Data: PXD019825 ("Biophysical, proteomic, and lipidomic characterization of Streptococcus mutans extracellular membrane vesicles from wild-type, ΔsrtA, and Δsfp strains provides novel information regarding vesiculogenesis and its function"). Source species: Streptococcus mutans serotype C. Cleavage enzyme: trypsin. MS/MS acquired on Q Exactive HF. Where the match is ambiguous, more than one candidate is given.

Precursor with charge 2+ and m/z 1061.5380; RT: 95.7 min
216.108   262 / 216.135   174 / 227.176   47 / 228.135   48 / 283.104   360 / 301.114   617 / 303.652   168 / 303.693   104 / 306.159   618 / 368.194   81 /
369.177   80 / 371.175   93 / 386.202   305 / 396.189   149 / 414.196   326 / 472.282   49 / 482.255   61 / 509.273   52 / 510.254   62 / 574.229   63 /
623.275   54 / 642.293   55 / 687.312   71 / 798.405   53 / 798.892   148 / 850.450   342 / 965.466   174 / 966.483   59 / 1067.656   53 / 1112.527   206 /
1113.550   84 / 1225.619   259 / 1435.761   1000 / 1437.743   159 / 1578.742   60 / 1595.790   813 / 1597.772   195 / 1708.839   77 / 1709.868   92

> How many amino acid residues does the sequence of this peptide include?
It contains 18 residues.

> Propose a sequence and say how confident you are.
EGNLIC[Carbamidomethyl]PILFDKVTTDMR
Confidence: confident

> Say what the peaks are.
227.176 int LI | 228.135 int NL | 283.104 b3-H2O | 301.114 b3 | 306.159 y2 | 371.175 int IC[Carbamidomethyl]P | 386.202 a4 | 396.189 b4-H2O | 414.196 b4 | 509.273 b5-H2O | 510.254 b5-NH3 | 623.275 y5 | 687.312 b6 | 798.405 y13(2+) | 850.450 y7 | 965.466 y8 | 1112.527 y9 | 1225.619 y10 | 1435.761 y12 | 1578.742 y13-NH3 | 1595.790 y13